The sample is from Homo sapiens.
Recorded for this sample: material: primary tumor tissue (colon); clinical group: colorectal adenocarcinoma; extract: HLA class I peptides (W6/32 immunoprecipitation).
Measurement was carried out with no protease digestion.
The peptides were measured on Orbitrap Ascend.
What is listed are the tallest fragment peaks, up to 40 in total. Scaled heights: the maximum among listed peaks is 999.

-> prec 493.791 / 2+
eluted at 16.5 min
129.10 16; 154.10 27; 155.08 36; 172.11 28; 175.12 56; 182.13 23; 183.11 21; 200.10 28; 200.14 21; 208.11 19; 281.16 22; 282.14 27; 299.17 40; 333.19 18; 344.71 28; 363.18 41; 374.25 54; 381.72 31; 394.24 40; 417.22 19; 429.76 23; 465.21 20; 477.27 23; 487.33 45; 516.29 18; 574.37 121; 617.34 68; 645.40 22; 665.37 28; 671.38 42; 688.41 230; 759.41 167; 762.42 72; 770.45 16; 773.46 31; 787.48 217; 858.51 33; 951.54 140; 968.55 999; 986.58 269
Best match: QAVNSIAKR - almost certain, 99%
Molecular formula: C41H75N15O13
Theoretical neutral mass: 985.5669 Da
Explained intensity: 41%
From protein: Sorcin (SRI, P30626)
Protein positions: 139-147
Order not fixed by the main ion series: A7-K8
Interpreted peaks:
- 986.58: precursor
- 688.41: y6
- 787.48: y7
- 574.37: y5
- 175.12: y1
- 374.25: y3
- 487.33: y4
- 671.38: y6-NH3
- 394.24: y7^2+
- 299.17: b3
- 858.51: y8
- 344.71: y6^2+
- 200.10: b2
- 172.11: a2
- 282.14: b3-NH3
- 429.76: y8^2+
- 281.16: b3-H2O
- 770.45: y7-NH3
Another precursor seems to contribute: QVAATVQNR/2 at m/z 493.77, with y3 417.22, y4 516.29, y5 617.34, y7 759.41